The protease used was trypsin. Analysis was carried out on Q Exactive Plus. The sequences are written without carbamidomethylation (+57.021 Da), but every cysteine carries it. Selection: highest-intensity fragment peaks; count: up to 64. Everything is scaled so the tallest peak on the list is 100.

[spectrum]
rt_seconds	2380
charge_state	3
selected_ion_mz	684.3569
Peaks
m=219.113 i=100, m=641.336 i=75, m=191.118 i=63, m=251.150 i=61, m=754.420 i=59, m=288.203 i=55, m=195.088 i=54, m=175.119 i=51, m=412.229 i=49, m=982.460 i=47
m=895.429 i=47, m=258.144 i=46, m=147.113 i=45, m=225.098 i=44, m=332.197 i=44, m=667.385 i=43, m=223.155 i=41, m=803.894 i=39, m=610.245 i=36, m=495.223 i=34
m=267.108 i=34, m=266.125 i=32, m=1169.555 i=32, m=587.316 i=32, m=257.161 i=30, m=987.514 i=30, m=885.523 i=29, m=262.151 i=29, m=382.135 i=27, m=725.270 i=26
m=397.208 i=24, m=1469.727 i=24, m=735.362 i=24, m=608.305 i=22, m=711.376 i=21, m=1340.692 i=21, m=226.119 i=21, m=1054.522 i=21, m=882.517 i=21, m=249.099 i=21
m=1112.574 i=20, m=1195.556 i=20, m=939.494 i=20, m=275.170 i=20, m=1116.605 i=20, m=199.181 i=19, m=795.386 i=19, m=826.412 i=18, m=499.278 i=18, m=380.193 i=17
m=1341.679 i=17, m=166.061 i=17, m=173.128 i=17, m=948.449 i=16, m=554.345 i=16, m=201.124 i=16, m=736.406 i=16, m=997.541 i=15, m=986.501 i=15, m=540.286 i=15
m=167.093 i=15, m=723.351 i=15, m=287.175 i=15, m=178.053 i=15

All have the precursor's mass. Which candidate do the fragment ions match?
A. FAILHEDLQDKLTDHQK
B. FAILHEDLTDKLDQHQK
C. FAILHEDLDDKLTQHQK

Choice C, FAILHEDLDDKLTQHQK. The matched b and y ions number 13 for A, 14 for B and 21 for C.

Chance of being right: 99%
Identified fragments: 147.113: y1 | 191.118: a2 | 219.113: b2 | 223.155: internal-LH-CO | 249.099: internal-HE-H2O | 251.150: internal-LH | 257.161: y2-H2O | 258.144: y2-NH3 | 266.125: internal-QH | 267.108: internal-HE | 275.170: y2 | 332.197: b3 | 380.193: internal-LHE | 382.135: internal-HED | 412.229: y3 | 495.223: internal-LHED | 499.278: y8++ | 540.286: y4 | 641.336: y5 | 711.376: b6 | 735.362: y12++ | 736.406: y6-H2O | 754.420: y6 | 795.386: y13-NH3++ | 803.894: y13++ | 826.412: b7 | 882.517: y7 | 939.494: b8 | 997.541: y8 | 1054.522: b9 | 1112.574: y9 | 1169.555: b10 | 1340.692: y11 | 1469.727: y12